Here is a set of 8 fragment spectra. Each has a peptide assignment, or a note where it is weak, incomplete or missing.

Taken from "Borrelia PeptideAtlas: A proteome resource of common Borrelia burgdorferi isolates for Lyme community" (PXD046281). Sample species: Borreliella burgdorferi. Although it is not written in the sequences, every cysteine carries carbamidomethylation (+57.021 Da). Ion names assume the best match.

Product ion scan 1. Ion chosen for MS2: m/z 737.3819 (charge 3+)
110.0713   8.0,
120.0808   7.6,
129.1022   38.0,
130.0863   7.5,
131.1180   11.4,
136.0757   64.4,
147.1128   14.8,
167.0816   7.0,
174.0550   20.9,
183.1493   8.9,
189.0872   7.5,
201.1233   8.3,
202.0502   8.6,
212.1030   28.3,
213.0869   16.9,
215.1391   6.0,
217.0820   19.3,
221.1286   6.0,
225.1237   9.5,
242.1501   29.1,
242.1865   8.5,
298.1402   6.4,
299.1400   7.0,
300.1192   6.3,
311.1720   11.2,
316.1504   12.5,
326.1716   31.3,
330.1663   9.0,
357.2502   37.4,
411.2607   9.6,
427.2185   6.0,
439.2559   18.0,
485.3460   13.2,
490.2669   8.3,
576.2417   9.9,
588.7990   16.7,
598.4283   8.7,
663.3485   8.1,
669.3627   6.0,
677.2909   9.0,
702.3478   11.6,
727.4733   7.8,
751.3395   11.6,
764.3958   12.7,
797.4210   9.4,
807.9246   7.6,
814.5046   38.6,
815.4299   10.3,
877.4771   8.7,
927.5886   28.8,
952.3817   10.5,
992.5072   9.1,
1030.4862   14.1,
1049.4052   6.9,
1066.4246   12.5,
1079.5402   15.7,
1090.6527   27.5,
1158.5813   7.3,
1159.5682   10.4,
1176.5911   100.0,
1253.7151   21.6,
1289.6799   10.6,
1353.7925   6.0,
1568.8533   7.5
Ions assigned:
mz,ion
147.1128,y1
357.2502,y3
485.3460,y4
598.4283,y5
727.4733,y6
814.5046,y7
927.5886,y8
1090.6527,y9
1253.7151,y10
1568.8533,y13
129.1022,y1-H2O
130.0863,y1-NH3
242.1865,y2-H2O
298.1402,int(VSE-H2O)
300.1192,int(SPN[Deamidated])
316.1504,int(VSE)
330.1663,int(LSE)
136.0757,Y immonium
Leading candidate: GWSPN[Deamidated]VSEVYYLSELKPIK, 95%

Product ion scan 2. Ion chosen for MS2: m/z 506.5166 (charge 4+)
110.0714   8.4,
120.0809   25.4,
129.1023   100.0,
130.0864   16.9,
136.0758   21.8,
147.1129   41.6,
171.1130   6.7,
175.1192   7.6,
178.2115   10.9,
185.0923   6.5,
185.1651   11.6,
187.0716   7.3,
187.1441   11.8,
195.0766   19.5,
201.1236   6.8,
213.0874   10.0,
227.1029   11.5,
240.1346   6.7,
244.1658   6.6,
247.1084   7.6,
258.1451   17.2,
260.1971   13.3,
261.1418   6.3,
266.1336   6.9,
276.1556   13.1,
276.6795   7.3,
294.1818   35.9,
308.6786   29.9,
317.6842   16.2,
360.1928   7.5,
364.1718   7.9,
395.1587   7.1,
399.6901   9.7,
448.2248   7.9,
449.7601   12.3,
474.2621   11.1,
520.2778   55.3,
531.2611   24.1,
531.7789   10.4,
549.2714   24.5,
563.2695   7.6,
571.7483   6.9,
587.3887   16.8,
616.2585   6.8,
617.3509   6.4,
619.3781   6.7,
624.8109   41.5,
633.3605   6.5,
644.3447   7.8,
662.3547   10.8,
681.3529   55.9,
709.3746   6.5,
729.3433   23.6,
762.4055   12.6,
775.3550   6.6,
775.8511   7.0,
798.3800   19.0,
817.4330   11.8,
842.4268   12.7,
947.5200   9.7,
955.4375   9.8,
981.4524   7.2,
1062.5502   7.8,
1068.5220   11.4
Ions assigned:
mz,ion
147.1129,y1
294.1818,y2
520.2778,y4
633.3605,y5
762.4055,y6
947.5200,y8
474.2621,y8²⁺
1062.5502,y9
531.7789,y9²⁺
624.8109,y11²⁺
681.3529,y12²⁺
448.2248,b4
549.2714,b5
662.3547,b6
129.1023,y1-H2O
130.0864,y1-NH3
531.2611,b5-H2O
266.1336,b5-H2O²⁺
644.3447,b6-H2O
171.1130,int(LG)
187.0716,int(GE)
227.1029,int(PE)
240.1346,int(KE-H2O)
258.1451,int(KE)
120.0809,F immonium
Leading candidate: TKAM[Oxidation]TILGEDGKEIPEFK, 99%

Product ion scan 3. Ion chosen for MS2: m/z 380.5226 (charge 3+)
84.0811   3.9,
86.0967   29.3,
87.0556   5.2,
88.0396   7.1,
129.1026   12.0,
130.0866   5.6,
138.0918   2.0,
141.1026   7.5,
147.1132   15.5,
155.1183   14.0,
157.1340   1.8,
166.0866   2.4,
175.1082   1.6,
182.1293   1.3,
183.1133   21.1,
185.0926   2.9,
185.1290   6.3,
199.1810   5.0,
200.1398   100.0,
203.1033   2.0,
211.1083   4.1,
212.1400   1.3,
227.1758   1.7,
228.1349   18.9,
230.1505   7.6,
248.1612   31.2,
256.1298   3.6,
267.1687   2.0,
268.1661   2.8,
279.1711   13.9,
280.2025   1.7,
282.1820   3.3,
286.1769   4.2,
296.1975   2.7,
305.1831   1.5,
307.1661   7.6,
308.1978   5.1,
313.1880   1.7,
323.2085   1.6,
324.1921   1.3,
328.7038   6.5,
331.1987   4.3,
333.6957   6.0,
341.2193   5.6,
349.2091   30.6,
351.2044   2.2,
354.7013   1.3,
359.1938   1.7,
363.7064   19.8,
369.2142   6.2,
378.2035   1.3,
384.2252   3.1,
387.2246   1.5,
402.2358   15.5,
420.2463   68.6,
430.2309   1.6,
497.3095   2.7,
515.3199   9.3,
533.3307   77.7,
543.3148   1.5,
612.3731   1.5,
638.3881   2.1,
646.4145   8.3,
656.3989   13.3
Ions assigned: none made
Leading candidate: unassigned

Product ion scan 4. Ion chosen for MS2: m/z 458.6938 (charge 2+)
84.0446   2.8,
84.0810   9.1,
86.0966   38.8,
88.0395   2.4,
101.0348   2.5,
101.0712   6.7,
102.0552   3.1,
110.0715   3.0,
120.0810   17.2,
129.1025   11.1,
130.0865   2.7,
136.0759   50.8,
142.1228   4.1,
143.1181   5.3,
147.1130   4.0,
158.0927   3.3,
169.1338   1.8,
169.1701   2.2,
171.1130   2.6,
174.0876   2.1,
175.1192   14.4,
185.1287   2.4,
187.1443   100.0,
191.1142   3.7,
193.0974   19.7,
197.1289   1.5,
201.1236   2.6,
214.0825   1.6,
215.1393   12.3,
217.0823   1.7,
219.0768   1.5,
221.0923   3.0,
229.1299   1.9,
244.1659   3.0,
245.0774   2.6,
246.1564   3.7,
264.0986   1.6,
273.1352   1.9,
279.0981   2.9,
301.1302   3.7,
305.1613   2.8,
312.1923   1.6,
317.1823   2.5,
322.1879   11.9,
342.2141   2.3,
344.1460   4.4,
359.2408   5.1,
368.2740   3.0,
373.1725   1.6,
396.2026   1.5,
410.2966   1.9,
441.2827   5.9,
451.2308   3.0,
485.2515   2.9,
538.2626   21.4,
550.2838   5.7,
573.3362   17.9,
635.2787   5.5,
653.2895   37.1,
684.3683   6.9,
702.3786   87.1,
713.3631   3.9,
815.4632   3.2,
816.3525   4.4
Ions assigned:
mz,ion
175.1192,y1
322.1879,y2
451.2308,y3
538.2626,y4
653.2895,y5
816.3525,y6
158.0927,y1-NH3
305.1613,y2-NH3
635.2787,y5-H2O
84.0446,E-H2O immonium
88.0395,D immonium
102.0552,E immonium
120.0810,F immonium
136.0759,Y immonium
Leading candidate: [Acetyl]-GYDSEFR as its M+1 isotope, 90%

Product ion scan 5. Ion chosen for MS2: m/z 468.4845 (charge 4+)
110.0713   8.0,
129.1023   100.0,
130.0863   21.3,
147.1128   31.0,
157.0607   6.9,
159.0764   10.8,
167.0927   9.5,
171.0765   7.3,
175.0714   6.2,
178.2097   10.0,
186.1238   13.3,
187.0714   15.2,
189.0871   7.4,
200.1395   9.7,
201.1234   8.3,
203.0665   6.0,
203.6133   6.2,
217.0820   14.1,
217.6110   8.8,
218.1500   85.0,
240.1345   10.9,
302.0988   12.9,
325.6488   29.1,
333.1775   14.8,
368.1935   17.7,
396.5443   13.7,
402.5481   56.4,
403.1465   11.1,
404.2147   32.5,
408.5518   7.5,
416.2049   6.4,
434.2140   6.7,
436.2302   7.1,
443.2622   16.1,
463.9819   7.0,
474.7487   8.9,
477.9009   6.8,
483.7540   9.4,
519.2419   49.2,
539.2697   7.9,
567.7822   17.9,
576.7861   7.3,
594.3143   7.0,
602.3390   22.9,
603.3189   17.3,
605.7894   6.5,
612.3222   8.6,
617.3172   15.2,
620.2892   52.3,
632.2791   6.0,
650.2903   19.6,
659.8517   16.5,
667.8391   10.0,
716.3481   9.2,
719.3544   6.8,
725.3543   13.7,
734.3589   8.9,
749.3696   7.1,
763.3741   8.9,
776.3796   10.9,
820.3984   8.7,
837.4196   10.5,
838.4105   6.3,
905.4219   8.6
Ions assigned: none made
Leading candidate: none found

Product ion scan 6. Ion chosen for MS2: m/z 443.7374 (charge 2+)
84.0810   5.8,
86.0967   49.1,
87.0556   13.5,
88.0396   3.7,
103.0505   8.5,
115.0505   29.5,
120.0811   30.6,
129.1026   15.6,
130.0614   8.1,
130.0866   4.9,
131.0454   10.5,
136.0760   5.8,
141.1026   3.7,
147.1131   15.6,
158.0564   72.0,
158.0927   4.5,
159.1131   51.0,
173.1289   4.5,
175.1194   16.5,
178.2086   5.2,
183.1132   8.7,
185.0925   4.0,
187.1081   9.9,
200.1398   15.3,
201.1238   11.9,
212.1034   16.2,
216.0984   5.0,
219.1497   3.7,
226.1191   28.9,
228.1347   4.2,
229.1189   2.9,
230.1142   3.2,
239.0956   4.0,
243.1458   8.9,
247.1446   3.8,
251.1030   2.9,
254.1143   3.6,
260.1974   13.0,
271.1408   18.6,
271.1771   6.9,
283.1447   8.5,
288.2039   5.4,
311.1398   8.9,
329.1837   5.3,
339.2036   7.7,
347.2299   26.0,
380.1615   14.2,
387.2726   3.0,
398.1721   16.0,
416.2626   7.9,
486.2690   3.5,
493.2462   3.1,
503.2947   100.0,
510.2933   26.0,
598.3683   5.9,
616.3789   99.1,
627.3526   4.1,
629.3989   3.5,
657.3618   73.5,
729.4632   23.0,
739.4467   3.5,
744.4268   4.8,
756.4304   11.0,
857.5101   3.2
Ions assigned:
mz,ion
147.1131,y1
260.1974,y2
347.2299,y3
510.2933,y4
657.3618,y5
329.1837,y5²⁺
756.4304,y6
229.1189,b2
129.1026,y1-H2O
130.0866,y1-NH3
201.1238,a2
380.1615,int(FYS-H2O)
398.1721,int(FYS)
84.0810,K-NH3 immonium
86.0967,L/I immonium
120.0811,F immonium
136.0760,Y immonium
Leading candidate: [Acetyl]-SVFYSIK as its M+1 isotope, 90%

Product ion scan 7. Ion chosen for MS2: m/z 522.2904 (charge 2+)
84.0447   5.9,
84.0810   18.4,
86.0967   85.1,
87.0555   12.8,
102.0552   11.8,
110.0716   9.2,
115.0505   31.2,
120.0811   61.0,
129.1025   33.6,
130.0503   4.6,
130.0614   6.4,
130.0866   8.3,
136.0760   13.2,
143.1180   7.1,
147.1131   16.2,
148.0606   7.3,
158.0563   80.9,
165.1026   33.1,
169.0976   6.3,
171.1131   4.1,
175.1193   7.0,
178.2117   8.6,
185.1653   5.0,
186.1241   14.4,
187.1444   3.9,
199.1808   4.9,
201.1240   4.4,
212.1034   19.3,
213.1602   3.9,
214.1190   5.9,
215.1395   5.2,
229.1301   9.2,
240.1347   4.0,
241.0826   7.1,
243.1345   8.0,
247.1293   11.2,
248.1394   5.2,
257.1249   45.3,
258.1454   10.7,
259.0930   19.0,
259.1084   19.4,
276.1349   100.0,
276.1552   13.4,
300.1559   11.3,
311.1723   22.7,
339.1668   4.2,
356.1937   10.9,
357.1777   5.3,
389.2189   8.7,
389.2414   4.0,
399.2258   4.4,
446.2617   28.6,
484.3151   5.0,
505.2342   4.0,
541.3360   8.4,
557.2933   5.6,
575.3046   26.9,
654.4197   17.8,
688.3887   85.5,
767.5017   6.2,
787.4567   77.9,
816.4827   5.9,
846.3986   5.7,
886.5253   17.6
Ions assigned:
mz,ion
147.1131,y1
276.1552,y2
389.2414,y3
446.2617,y4
575.3046,y5
688.3887,y6
787.4567,y7
886.5253,y8
129.1025,y1-H2O
130.0866,y1-NH3
258.1454,y2-H2O
557.2933,y5-H2O
130.0503,a1
300.1559,int(LEG)
399.2258,int(VLEG)
84.0447,E-H2O immonium
84.0810,K-NH3 immonium
86.0967,L/I immonium
102.0552,E immonium
Leading candidate: [Acetyl]-N[Deamidated]VVLEGLEK, 75%; [Acetyl]-NVVLEGLEK as its M+1 isotope, 15%

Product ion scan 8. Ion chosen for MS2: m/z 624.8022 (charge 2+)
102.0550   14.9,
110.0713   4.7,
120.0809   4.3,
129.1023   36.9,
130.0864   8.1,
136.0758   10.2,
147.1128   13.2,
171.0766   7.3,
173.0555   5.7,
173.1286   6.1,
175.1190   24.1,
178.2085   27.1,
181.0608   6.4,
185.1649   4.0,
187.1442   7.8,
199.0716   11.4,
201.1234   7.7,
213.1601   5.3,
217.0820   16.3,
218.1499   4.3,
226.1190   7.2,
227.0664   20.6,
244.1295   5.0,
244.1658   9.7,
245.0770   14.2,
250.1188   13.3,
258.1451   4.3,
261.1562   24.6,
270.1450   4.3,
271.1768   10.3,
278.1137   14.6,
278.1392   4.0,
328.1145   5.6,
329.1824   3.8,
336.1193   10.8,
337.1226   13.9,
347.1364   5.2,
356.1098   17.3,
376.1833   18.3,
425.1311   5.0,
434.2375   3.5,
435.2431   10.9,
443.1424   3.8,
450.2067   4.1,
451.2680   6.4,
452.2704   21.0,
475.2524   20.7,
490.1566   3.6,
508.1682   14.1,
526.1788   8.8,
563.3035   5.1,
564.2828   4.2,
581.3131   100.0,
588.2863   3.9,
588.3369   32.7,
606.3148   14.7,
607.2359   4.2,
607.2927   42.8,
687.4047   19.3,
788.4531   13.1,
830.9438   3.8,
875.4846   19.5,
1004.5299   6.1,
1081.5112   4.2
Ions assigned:
mz,ion
147.1128,y1
261.1562,y2
376.1833,y3
475.2524,y4
588.3369,y5
1004.5299,y9
245.0770,b2
129.1023,y1-H2O
130.0864,y1-NH3
244.1295,y2-NH3
227.0664,b2-H2O
217.0820,a2
Leading candidate: [Acetyl]-N[Deamidated]SN[Deamidated]STIIVN[Deamidated]NK, 90%